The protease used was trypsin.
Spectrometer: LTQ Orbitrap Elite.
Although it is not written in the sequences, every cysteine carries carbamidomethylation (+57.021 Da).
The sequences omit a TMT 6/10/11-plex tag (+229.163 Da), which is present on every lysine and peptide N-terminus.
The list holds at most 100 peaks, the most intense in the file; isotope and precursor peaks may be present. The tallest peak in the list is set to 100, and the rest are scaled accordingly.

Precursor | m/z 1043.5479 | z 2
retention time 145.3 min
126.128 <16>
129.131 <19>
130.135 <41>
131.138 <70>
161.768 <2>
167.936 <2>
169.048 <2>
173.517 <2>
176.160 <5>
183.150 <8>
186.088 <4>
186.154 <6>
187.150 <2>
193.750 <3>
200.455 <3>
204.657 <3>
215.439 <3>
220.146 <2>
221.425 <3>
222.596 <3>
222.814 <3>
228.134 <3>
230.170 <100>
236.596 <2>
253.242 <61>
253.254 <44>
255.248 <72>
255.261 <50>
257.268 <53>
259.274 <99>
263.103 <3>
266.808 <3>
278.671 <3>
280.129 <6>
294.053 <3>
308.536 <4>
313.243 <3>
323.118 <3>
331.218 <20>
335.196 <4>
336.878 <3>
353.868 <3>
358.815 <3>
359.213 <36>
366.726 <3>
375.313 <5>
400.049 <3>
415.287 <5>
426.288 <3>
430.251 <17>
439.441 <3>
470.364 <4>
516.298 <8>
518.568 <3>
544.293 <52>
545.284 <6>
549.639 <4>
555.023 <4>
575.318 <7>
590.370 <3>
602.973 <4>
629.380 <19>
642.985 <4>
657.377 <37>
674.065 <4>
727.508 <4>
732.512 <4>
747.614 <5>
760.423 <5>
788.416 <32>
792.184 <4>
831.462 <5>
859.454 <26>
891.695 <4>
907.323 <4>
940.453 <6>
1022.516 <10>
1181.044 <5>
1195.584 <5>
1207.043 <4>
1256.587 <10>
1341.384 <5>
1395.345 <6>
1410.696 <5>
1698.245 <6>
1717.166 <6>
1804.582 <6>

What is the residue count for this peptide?
14 residues in total.

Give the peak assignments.
280.129 → y2+
359.213 → b1+
430.251 → b2+
544.293 → b3+
657.377 → b4+
788.416 → b5+
859.454 → b6+
1022.516 → b7+
263.103 → y2-NH3+
331.218 → a1+
516.298 → a3+
629.380 → a4+
760.423 → a5+
831.462 → a6+
575.318 → int(CGK)
230.170 → intact tag
126.128 → reporter ion
129.131 → reporter ion
130.135 → reporter ion
131.138 → reporter ion

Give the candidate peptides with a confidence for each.
EANLMAYCGKPINF (0.99)

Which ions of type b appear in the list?
b1, b2, b3, b4, b5, b6 and b7.